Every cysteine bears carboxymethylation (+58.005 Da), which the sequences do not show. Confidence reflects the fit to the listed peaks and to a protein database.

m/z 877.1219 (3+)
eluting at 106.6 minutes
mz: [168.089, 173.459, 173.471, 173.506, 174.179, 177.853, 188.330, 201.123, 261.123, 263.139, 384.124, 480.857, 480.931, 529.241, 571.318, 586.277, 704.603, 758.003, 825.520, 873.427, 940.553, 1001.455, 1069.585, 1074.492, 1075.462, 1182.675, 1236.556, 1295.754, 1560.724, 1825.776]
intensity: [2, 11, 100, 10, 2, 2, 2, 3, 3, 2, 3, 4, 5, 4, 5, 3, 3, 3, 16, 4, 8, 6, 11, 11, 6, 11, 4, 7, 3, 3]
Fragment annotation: y8 (825.52) | y9 (940.55) | y10 (1069.59) | y11 (1182.68) | y12 (1295.75) | b7 (873.43) | b9 (1074.49) | b10++ (586.28) | y2-NH3 (201.12) | b9-NH3++ (529.24)
Rank 1: NSKWVEESNPYLLEDPVLNAIAK (prob. 90%)
Elemental formula: C119H185N29O38 | Calculated mass: 2628.3435 Da | Precursor error: +0.1 ppm | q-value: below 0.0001 | Measured neutral mass: 2628.344 Da

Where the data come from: Species sampled: Sus scrofa. The study compares the proteomes of decellularized extracellular matrix (dECM) biomaterials from two porcine tissue sources. Native vocal fold tissue, vocal fold dECM, and a commercial small intestinal submucosa dECM were each analysed in six runs. Conditions of this sample: material: vocal fold; treatment: decellularized. The enzyme used for digestion was trypsin. Recorded on Orbitrap Fusion.